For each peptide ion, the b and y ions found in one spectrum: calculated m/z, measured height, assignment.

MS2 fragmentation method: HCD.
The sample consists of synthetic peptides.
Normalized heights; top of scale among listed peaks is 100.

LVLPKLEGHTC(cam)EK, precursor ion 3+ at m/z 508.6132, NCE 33
147.113 5 y(1)
213.160 45 b(2)
276.155 3 y(2)
326.244 2 b(3)
337.650 2 y(5)++
366.161 3 y(6)++
436.186 6 y(3)
487.224 4 y(8)++
537.234 10 y(4)
551.271 23 y(9)++
599.798 100 y(10)++
656.340 36 y(11)++
674.293 4 y(5)
705.874 9 y(12)++
731.314 13 y(6)
860.357 15 y(7)
973.441 26 y(8)
1101.536 8 y(9)
1198.589 4 y(10)

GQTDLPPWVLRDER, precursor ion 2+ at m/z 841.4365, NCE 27
175.119 10 y(1)
186.087 1 b(2)
287.135 1 b(3)
304.162 84 y(2)
402.162 3 b(4)
515.246 4 b(5)
584.317 24 y(9)++
640.859 100 y(10)++
698.373 1 y(11)++
1167.627 6 y(9)
1263.684 1 b(11)
1378.711 43 b(12)
1507.754 3 b(13)

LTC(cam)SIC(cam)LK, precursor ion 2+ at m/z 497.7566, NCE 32
147.113 18 y(1)
215.139 31 b(2)
260.197 11 y(2)
375.170 2 b(3)
390.691 19 y(6)++
420.228 48 y(3)
441.215 14 y(7)++
462.202 2 b(4)
533.312 24 y(4)
620.344 63 y(5)
780.374 100 y(6)
881.422 47 y(7)

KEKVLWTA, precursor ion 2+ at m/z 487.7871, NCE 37
191.103 100 y(2)
258.145 22 b(2)
386.240 16 b(3)
443.263 5 b(7)++
485.308 16 b(4)
598.392 29 b(5)
784.472 14 b(6)